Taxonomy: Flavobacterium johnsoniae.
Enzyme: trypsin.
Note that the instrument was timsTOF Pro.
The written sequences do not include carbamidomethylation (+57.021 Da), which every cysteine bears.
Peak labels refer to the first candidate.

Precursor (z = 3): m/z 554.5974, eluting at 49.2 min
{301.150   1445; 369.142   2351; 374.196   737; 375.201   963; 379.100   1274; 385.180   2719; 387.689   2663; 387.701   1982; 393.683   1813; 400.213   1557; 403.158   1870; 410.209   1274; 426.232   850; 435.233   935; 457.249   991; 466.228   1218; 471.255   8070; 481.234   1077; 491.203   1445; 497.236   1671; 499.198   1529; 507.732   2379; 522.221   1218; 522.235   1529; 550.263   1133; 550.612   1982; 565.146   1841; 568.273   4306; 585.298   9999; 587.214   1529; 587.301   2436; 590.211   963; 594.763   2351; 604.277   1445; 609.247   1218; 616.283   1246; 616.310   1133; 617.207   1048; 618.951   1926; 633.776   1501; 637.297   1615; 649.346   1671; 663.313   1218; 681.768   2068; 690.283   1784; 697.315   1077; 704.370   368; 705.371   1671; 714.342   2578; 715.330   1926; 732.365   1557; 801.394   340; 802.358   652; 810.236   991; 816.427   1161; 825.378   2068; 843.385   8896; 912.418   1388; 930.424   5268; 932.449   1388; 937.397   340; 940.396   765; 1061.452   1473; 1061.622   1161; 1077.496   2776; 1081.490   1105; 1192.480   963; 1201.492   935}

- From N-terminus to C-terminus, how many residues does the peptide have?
  14 residues.

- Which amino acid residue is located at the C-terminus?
  K, that is, lysine.

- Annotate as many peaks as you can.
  {"457.25": "y3 +YFK", "714.34": "y5 +EQ", "843.39": "y6 +E", "930.42": "y7 +S", "301.15": "b3 +KGD", "471.26": "b5 +AV", "585.30": "b6 +N", "732.37": "b7 +F", "410.21": "b8++ +S", "1077.50": "b10 +EE", "697.32": "y5-NH3", "825.38": "y6-H2O", "912.42": "y7-H2O", "637.30": "y10-NH3++", "568.27": "b6-NH3", "715.33": "b7-NH3", "801.39": "b8-H2O", "802.36": "b8-NH3", "594.76": "b11-NH3++", "704.37": "a7"}

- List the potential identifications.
  #1 KGDAVNFSEEQYFK, probability 0.99